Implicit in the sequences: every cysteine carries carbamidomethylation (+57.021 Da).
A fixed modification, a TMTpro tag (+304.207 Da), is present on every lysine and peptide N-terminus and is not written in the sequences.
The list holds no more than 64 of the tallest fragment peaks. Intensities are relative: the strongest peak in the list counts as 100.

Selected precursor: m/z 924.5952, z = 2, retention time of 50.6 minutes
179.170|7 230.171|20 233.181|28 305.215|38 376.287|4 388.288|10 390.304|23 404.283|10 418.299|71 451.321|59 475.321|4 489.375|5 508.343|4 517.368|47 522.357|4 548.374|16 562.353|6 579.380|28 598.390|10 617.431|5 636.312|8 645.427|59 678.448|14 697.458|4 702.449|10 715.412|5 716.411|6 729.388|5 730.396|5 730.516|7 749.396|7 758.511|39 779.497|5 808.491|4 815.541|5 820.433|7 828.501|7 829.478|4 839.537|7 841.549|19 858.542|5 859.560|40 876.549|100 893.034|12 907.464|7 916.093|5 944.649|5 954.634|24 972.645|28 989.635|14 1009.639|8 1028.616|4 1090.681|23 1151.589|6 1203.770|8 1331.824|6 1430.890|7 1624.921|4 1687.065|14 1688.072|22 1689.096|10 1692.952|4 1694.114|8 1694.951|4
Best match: LVQITLPTVQK
P(correct): 99%
PTMs: only the fixed ones
Monoisotopic mass: 1847.1741 Da
Mass error: +0.9 ppm
Bond coverage: 10 of 10
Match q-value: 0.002
Protein match: Protein Niban 1 (NIBAN1, Q9BZQ8)
Residues: 500-510
Precursor neutral mass: 1847.176 Da
Peptide ends: one end was not made by the enzyme
Fragment ions:
  305.215 whole tag
  390.304 a1
  418.299 b1
  451.321 y1
  489.375 a2
  517.368 b2
  562.353 y2-NH3
  579.380 y2
  617.431 a3
  645.427 b3
  678.448 y3
  730.516 a4
  758.511 b4
  779.497 y4
  841.549 b5-H2O
  858.542 y5-H2O
  859.560 b5
  876.549 y5
  944.649 a6
  954.634 b6-H2O
  972.645 b6
  989.635 y6
  1090.681 y7
  1203.770 y8
  1331.824 y9
  1430.890 y10

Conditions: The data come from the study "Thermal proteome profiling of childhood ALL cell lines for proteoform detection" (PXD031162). organism=Homo sapiens. Sample details: material: cells; health: childhood B cell precursor acute lymphoblastic leukemia; extract: soluble protein after heat treatment; fraction: 56. Proteins were cut into peptides with trypsin. Which instrument and fragmentation? Q Exactive HF and HCD.